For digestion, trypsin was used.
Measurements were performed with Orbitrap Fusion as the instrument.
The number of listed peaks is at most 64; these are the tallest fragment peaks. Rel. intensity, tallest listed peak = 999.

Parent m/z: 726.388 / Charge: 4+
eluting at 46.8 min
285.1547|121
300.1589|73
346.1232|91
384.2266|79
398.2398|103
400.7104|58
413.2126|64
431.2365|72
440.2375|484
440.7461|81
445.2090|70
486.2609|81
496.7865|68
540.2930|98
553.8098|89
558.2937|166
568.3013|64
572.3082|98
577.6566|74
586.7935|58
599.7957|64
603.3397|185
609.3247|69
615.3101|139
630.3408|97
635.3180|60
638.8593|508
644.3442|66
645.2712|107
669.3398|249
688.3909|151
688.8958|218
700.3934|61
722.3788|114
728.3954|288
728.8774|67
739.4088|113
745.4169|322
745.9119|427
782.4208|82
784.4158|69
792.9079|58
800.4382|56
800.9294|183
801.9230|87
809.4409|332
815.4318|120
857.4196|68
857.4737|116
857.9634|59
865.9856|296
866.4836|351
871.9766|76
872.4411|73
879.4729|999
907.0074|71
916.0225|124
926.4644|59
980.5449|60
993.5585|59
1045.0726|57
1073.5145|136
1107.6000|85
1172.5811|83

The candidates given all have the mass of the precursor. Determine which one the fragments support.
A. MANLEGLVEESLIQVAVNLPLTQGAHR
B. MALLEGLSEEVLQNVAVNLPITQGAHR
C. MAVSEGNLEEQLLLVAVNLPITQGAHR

Answer: B (MALLEGLSEEVLQNVAVNLPITQGAHR).

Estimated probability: 99%
Peak identities: 879.4729 (y8), 638.8593 (y12^2+), 440.2375 (y4), 745.9119 (y14^2+ isotope), 866.4836 (y16^2+ isotope), 809.4409 (y15^2+), 745.4169 (y14^2+), 865.9856 (y16^2+), 728.3954 (b7), 669.3398 (y6), 688.8958 (y13^2+ isotope), 603.3397 (y11^2+), 800.9294 (y15-NH3^2+), 558.2937 (b5), 688.3909 (y13^2+), 615.3101 (b6), 1073.5145 (b10), 285.1547 (internal NVA), 815.4318 (b8), 857.4737 (y16-NH3^2+), 398.2398 (internal AVNL), 540.2930 (b5-H2O), 630.3408 (y12-NH3^2+), 346.1232 (internal SEE), 553.8098 (y10^2+), 1172.5811 (b11), 782.4208 (y7), 577.6566 (y16^3+), 431.2365 (y8-H2O^2+), 907.0074 (y17-NH3^2+), 496.7865 (y9^2+), 413.2126 (internal QNVA), 568.3013 (y5), 926.4644 (b9-H2O), 800.4382 (y15-H2O^2+)